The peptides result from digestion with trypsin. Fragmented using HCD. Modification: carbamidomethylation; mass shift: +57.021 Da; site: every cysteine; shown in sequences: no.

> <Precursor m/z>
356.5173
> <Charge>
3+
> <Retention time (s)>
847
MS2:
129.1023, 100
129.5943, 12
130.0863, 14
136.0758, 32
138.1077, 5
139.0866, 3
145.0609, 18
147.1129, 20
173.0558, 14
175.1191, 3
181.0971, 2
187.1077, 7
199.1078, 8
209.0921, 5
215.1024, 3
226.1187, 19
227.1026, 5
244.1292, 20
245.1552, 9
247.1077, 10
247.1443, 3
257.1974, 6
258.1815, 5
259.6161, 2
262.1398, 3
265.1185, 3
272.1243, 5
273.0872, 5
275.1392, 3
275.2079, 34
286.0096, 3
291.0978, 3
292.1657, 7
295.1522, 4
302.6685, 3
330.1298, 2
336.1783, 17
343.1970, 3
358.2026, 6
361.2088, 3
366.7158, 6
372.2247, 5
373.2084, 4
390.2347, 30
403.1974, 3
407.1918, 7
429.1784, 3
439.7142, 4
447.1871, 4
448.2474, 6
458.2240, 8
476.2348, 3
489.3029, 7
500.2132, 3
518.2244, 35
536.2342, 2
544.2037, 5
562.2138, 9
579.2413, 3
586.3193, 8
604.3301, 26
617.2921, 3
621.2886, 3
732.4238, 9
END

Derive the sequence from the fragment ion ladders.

From precursor m/z 356.5173 and charge 3+, the neutral mass comes to 1066.530 Da.

y ions, from the C-terminus, starting at water plus a proton (19.018):
y1 147.1129: +128.0951 = K
y2 275.2079: +128.0950 = K
y3 390.2347: +115.0268 = D
y4 489.3029: +99.0682 = V
y5 604.3301: +115.0272 = D
y6 732.4238: +128.0937 = K
Beyond the last y ion, up to the whole peptide (MH+): 335.11 = an open gap

With a proton (1.007) as the starting point, the b ladder from the N-terminus reads:
b? 173.0558: +172.0485 = a gap consistent with D + G
b? 579.2413: +406.1855 = an open gap

The complement of y 732.4238 lies 163.07 from b 173.0558: Y

Together the steps give <172.0485>YKDVDKK, with each open stretch written as its mass.

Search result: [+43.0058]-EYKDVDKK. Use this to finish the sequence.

The gap of 172.0485 is [+43.0058]-E, calculated 172.048.
The whole peptide comes to 1066.529 Da, against 1066.530 measured.

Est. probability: 99%
Labelled peaks: 147.1129 [y(1)] | 275.2079 [y(2)] | 138.1077 [y(2)++] | 390.2347 [y(3)] | 489.3029 [y(4)] | 245.1552 [y(4)++] | 604.3301 [y(5)] | 302.6685 [y(5)++] | 732.4238 [y(6)] | 366.7158 [y(6)++] | 448.2474 [y(7)++] | 173.0558 [b(1)] | 579.2413 [b(4)] | 129.1023 [y(1)-H2O] | 130.0863 [y(1)-NH3] | 257.1974 [y(2)-H2O] | 258.1815 [y(2)-NH3] | 129.5943 [y(2)-NH3++] | 372.2247 [y(3)-H2O] | 373.2084 [y(3)-NH3] | 187.1077 [y(3)-NH3++] | 586.3193 [y(5)-H2O] | 358.2026 [y(6)-NH3++] | 447.1871 [b(3)-NH3] | 562.2138 [b(4)-NH3] | 145.0609 [a(1)] | 215.1024 [int. DV] | 244.1292 [int. KD] | 292.1657 [int. YK] | 330.1298 [int. DVD] | 343.1970 [int. KDV] | 407.1918 [int. YKD] | 458.2240 [int. KDVD] | 136.0758 [Imm-Y]